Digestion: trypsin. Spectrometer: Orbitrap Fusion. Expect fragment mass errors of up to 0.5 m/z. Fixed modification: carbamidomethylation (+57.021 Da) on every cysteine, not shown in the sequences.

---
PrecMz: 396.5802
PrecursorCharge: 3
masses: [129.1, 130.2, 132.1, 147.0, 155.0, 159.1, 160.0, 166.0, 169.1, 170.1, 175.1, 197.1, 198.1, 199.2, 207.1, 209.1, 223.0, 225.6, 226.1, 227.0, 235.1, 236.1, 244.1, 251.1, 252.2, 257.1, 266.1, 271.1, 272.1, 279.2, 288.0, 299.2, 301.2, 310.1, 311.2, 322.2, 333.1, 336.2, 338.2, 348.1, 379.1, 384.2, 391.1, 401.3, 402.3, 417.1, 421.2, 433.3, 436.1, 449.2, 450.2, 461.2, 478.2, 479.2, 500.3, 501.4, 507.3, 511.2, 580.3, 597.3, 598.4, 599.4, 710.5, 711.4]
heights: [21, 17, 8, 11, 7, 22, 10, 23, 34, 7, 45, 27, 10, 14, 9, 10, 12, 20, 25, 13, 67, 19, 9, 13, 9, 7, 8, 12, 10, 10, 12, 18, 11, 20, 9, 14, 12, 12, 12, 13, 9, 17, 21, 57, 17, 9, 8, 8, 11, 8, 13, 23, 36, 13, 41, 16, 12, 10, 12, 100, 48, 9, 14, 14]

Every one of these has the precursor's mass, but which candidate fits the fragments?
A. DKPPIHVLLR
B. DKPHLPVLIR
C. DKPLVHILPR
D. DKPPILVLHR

B
Matches among the b and y ions: 7 for A, 11 for B, 5 for C and 4 for D.

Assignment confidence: 99%
Fragment assignments:
597.3 → y5
401.3 → y3
598.4 → y5 M+1
175.1 → y1
500.3 → y4
478.2 → b4
226.1 → b2-H2O
461.2 → b4-NH3
299.2 → y5^2
402.3 → y3 M+1
384.2 → y3-NH3
501.4 → y4 M+1
710.5 → y6
479.2 → b4 M+1
507.3 → b9^2
271.1 → y2-NH3
244.1 → b2